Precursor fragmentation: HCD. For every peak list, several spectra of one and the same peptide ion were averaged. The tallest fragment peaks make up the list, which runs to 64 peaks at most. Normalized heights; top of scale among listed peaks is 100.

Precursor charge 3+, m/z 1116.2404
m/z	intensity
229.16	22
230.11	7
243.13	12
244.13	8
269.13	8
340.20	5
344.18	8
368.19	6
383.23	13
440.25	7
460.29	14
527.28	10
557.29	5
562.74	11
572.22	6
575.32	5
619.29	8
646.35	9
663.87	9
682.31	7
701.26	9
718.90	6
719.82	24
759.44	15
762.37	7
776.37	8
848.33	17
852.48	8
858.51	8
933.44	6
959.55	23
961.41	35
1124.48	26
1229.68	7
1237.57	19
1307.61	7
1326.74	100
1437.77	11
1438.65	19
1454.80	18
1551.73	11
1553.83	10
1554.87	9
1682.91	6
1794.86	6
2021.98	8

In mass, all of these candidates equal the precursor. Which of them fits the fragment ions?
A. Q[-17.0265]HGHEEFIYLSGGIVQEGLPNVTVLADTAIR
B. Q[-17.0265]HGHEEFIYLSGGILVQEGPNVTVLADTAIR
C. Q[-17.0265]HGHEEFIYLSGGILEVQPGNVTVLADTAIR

Answer: C
Totals of matched b and y ions: 18 for A, 21 for B and 23 for C.

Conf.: 99%
Assigned peaks:
460.29,y4
575.32,y5
646.35,y6
759.44,y7
858.51,y8
959.55,y9
1229.68,y12
1326.74,y13
663.87,y13++
1454.80,y14
1682.91,y16
572.22,b5
701.26,b6
848.33,b7
961.41,b8
1124.48,b9
562.74,b9++
1237.57,b10
619.29,b10++
1438.65,b13
719.82,b13++
1551.73,b14
776.37,b14++
1437.77,y14-NH3
718.90,y14-H2O++
682.31,b12-H2O++
243.13,int LE
269.13,int PGN
368.19,int PGNV